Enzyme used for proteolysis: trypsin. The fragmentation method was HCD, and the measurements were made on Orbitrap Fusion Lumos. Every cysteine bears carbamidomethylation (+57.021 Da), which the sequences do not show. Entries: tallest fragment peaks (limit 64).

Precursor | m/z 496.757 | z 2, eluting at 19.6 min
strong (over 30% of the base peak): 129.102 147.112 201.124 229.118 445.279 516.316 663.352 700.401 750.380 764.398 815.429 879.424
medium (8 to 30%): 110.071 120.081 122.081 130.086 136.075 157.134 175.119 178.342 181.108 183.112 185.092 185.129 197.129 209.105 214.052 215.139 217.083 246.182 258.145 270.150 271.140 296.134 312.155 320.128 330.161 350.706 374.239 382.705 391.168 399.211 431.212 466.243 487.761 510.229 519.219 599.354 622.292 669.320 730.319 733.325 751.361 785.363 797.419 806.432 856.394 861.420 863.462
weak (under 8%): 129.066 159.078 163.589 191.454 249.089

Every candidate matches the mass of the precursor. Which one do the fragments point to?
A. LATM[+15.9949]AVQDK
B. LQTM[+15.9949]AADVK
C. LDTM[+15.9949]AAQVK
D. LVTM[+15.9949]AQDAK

Which one? C, LDTM[+15.9949]AAQVK. How many b and y ions match? 3 for A, 4 for B, 11 for C and 2 for D.

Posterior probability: 99%
Fragment ions:
129.102: y1-H2O
130.086: y1-NH3
147.112: y1
201.124: a2
217.083: int(DT)
229.118: b2
246.182: y2
249.089: int(TM[+15.9949])
271.140: int(AAQ)
312.155: b3-H2O
320.128: int(TM[+15.9949]A)
330.161: b3
350.706: y7-CH4SO^2
374.239: y3
382.705: y7^2
391.168: int(TM[+15.9949]AA)
431.212: y8-H2O^2
445.279: y4
487.761: precursor-H2O^2
516.316: y5
599.354: y6-CH4SO
663.352: y6
700.401: y7-CH4SO
730.319: b7-NH3
764.398: y7
815.429: y8-CH4SO
861.420: y8-H2O
879.424: y8